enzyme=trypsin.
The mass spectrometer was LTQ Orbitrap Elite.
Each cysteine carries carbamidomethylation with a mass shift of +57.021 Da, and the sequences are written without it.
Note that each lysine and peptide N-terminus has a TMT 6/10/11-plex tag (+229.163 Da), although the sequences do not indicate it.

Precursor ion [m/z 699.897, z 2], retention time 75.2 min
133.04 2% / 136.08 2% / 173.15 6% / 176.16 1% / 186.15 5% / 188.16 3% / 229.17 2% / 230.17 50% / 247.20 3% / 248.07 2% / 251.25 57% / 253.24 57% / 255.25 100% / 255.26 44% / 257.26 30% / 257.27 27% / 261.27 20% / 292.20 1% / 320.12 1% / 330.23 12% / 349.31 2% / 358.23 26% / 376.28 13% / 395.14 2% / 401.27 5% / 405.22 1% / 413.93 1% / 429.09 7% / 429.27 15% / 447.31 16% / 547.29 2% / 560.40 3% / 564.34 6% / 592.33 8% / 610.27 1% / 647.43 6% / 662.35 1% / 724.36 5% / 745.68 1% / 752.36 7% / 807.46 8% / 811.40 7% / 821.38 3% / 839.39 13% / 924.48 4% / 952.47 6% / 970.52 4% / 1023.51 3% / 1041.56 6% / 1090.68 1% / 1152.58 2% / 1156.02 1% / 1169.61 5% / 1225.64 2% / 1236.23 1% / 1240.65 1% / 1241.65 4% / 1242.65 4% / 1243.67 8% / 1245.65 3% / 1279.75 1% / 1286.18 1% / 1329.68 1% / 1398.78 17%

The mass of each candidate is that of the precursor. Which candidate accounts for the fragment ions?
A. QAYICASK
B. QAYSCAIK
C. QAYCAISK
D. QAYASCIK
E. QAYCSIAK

Answer: E (QAYCSIAK).

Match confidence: high, 99%
Peak assignments:
| m/z | ion |
|---|---|
| 133.04 | imm(C(cam)) |
| 136.08 | imm(Y) |
| 230.17 | intact tag |
| 330.23 | a1 |
| 358.23 | b1 |
| 376.28 | y1 |
| 395.14 | internal AYC |
| 401.27 | a2 |
| 429.27 | b2 |
| 447.31 | y2 |
| 560.40 | y3 |
| 564.34 | a3 |
| 592.33 | b3 |
| 647.43 | y4 |
| 724.36 | a4 |
| 752.36 | b4 |
| 807.46 | y5 |
| 811.40 | a5 |
| 821.38 | b5-H2O |
| 839.39 | b5 |
| 924.48 | a6 |
| 952.47 | b6 |
| 970.52 | y6 |
| 1023.51 | b7 |
| 1041.56 | y7 |
| 1398.78 | precursor |